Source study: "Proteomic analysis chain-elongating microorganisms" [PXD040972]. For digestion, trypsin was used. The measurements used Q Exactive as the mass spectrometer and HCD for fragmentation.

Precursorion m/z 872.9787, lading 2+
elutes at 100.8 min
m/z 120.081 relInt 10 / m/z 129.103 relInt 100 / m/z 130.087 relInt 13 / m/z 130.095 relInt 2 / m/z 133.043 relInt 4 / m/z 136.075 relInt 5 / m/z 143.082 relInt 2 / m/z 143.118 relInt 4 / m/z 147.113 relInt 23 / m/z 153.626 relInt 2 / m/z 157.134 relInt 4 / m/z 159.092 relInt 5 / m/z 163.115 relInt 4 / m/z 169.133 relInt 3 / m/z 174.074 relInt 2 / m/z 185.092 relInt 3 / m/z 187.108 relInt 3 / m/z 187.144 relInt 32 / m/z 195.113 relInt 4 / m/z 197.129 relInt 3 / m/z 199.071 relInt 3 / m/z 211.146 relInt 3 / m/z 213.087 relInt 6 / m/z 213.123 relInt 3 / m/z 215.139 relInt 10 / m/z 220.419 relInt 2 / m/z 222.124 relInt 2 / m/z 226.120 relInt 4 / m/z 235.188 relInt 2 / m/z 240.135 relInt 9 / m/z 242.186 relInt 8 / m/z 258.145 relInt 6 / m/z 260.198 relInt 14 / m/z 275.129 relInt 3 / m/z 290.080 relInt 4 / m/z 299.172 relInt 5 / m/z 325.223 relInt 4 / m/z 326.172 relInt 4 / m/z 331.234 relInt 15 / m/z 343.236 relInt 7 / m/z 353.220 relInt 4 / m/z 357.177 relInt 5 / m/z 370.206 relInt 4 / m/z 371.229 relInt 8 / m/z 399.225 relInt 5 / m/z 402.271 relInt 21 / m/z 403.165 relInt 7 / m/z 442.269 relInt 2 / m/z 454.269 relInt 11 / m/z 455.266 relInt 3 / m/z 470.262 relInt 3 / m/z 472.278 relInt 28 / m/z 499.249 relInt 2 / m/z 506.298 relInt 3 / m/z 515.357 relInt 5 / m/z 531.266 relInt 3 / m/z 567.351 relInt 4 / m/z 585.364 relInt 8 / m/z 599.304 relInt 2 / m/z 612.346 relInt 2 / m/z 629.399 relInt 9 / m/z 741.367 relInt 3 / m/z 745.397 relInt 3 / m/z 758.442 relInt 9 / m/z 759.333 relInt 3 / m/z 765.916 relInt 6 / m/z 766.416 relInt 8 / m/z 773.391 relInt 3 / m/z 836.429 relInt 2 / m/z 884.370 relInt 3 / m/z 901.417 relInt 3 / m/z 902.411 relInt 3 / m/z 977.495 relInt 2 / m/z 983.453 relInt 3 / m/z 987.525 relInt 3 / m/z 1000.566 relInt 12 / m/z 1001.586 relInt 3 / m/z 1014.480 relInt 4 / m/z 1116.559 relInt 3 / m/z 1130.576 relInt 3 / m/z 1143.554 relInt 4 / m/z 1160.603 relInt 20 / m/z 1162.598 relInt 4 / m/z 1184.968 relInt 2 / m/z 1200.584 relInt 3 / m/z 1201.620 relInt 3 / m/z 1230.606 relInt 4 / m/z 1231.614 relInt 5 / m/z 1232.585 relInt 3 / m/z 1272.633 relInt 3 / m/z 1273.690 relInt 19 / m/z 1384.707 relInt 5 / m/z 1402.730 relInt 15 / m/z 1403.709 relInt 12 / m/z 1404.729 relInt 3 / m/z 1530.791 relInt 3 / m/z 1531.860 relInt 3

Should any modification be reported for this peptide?
Yes, specifically carbamidomethylation on C6.

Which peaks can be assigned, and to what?
147.113 [y1+ +K], 260.198 [y2+ +I], 331.234 [y3+ +A], 402.271 [y4+ +A], 515.357 [y5+ +I], 629.399 [y6+ +N], 758.442 [y7+ +E], 1000.566 [y9+ +EI], 1160.603 [y10+ +C(cam)], 1273.690 [y11+ +L], 1402.730 [y12+ +E], 765.916 [y13++ +K], 215.139 [b2+ +TL], 343.236 [b3+ +K], 472.278 [b4+ +E], 585.364 [b5+ +L], 745.397 [b6+ +C(cam)], 987.525 [b8+ +EI], 1116.559 [b9+ +E], 1230.606 [b10+ +N], 129.103 [y1-H2O+], 130.087 [y1-NH3+], 242.186 [y2-H2O+], 1384.707 [y12-H2O+], 197.129 [b2-H2O+], 325.223 [b3-H2O+], 454.269 [b4-H2O+], 567.351 [b5-H2O+], 187.144 [a2+], 143.082 [int. AA], 240.135 [int. KE-H2O], 258.145 [int. KE], 290.080 [int. C(cam)E], 299.172 [int. NIA], 353.220 [int. LKE-H2O], 357.177 [int. IEN], 371.229 [int. LKE], 403.165 [int. ELC(cam)], 470.262 [int. IENI], 133.043 [C(cam) immonium], 766.416 [y13++ iso1], 1231.614 [b10+ iso1]

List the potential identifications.
TLKELC(cam)EIENIAAIK 99%